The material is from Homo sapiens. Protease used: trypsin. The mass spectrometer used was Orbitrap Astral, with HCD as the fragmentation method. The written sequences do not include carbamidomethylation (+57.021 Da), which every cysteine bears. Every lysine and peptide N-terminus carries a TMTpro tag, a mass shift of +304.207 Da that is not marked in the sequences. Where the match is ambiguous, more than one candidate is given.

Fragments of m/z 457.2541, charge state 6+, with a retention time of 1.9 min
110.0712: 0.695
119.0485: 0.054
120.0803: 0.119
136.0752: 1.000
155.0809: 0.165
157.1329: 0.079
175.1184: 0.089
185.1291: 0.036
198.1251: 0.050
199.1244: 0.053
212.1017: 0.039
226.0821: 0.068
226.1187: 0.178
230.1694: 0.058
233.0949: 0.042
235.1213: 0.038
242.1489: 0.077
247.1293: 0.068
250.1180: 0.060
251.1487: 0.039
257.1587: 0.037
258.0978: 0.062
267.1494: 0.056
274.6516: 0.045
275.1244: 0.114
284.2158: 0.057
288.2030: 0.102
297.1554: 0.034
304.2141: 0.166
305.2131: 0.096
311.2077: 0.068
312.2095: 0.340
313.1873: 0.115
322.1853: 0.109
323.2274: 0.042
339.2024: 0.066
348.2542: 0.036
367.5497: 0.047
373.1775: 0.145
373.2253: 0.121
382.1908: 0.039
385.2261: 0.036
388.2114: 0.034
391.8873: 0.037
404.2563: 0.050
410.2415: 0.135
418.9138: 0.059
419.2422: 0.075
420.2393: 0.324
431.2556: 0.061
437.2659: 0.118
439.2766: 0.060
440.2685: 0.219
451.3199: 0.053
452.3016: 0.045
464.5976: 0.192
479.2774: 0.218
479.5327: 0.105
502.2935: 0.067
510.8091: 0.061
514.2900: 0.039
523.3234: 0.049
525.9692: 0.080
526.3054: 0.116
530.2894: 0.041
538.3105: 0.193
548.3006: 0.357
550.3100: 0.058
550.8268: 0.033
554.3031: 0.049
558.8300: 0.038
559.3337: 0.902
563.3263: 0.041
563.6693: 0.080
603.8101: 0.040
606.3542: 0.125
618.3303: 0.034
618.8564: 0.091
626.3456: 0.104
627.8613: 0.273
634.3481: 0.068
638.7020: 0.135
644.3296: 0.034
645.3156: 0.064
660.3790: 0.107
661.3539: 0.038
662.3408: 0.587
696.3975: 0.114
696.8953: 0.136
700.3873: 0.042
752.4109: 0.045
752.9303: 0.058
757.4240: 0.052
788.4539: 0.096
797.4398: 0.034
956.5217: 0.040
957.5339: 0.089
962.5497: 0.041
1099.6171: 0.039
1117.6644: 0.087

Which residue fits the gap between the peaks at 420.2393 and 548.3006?
Subtraction gives 128.0613, which matches the residue mass of glutamine (Q) (128.0586).

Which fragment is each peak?
110.07: immonium H
136.08: immonium Y
155.08: int(PG)
157.13: int(AI-CO)
175.12: y1
185.13: int(AI)
212.10: int(PN)
226.12: int(PGA)
242.15: int(GAI)
247.13: int(HH-CO)
251.15: int(IH)
275.12: int(HH)
304.21: y2 2+
305.21: intact tag
313.19: int(GAIA)
322.19: int(AIH)
339.20: int(PGAI)
373.23: y7 3+
388.21: int(IHH)
404.26: y4 2+
410.24: int(PGAIA)
418.91: y8 3+
420.24: b1
464.60: y9 3+
502.29: y10 3+
510.81: y6 2+
523.32: int(PGAIAI)
525.97: y11 3+
526.31: y11 3+ iso1
530.29: b2-H2O
548.30: b2
550.83: y7-NH3 2+
559.33: y7 2+
563.67: y12 3+
606.35: y14 3+
618.86: y8-H2O 2+
627.86: y8 2+
634.35: a3
638.70: y15 3+
644.33: b3-H2O
645.32: b3-NH3
662.34: b3
696.40: y9 2+
696.90: y9 2+ iso1
752.93: y10 2+
788.45: y11 2+
1117.66: y7

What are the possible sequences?
DQNYPGAIAIHHPNVAEKR (confidence 0.99)

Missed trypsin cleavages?
Cleavage was missed after K18, for a total of 1.